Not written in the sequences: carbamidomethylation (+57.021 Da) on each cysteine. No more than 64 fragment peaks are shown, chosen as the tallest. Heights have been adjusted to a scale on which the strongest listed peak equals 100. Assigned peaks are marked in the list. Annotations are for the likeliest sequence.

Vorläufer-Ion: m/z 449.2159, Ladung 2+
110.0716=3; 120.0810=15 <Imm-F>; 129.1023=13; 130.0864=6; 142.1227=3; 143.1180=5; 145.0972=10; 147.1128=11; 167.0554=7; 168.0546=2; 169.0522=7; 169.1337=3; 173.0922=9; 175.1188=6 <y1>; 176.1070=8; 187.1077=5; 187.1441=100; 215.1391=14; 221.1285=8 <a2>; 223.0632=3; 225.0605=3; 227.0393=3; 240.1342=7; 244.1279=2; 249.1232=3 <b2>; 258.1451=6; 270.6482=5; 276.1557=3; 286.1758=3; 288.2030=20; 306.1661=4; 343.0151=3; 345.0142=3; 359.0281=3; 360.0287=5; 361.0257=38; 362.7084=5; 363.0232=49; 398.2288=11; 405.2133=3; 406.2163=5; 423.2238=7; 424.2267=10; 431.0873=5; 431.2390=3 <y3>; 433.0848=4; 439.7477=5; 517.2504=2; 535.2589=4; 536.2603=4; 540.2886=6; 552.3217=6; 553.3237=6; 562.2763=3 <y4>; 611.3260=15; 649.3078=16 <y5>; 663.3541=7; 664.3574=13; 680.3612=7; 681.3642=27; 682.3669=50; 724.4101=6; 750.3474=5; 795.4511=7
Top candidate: FTSMQQR
Assignment confidence: 90%
Other candidates: none
PTMs: none | Chemical formula: C37H60N12O12S | Error: -0.2 ppm | Cleavages seen: 4 of 6 | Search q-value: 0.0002 | From protein: Ribosome biogenesis protein NOP53 (A0A0F7SPW4) | Protein positions: 408-414 | Taxon: Phaffia rhodozyma | Measured neutral mass: 896.417 Da

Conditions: Species sampled: Phaffia rhodozyma. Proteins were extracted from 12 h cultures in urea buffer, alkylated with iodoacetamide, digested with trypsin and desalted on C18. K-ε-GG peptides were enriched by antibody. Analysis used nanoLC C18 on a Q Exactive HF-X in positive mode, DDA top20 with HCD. The sample: strain: CBS 6938; genotype: wild type; material: cells; time: 12 h culture; extract: K-ε-GG ubiquitin remnant peptide enrichment. enzyme=trypsin. Setup: Q Exactive HF-X, HCD.